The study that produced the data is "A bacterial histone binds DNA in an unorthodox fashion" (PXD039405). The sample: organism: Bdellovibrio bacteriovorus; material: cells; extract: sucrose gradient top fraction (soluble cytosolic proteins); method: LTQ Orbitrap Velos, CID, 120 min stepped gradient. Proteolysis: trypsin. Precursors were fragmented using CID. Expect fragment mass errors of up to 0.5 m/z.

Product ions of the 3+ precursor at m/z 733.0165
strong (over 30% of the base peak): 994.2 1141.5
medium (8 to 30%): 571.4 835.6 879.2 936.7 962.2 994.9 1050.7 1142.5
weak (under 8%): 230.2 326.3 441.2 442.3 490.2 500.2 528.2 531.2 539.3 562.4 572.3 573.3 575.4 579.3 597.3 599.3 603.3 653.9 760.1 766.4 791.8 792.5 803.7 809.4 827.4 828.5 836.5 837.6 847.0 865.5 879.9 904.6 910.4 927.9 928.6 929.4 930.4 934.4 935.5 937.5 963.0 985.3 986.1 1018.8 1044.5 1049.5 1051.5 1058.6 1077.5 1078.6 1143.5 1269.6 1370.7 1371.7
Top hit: PIDDSSLVTKPDYEM(+15.99)SVER (99%)
Modified residues: oxidation on M15
Share of listed intensity explained: 60%
Backbone bonds with an ion: 10 of 18
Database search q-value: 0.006
From protein: peptide-methionine (R)-S-oxide reductase (Bd1365, Q6MN95)
Location: 93-111
Taxon: Bdellovibrio bacteriovorus
Neutral mass: 2196.028 Da
Stretches of unproven order: S6-V8, P11-D12, Y13-M15, S16-R19
Peak annotations:
- 994.2: y17²⁺
- 1141.5: y9
- 1050.7: y18²⁺
- 879.2: y15²⁺
- 1142.5: y9 iso1
- 936.7: y16²⁺
- 571.4: y9²⁺
- 835.6: y14²⁺
- 441.2: b4
- 929.4: y7
- 827.4: b8
- 326.3: b3
- 930.4: y7 iso1
- 528.2: b5
- 928.6: b9
- 597.3: b6-H2O
- 1370.7: y11
- 490.2: y4
- 1371.7: y11 iso1
- 442.3: b4 iso1
- 1269.6: y10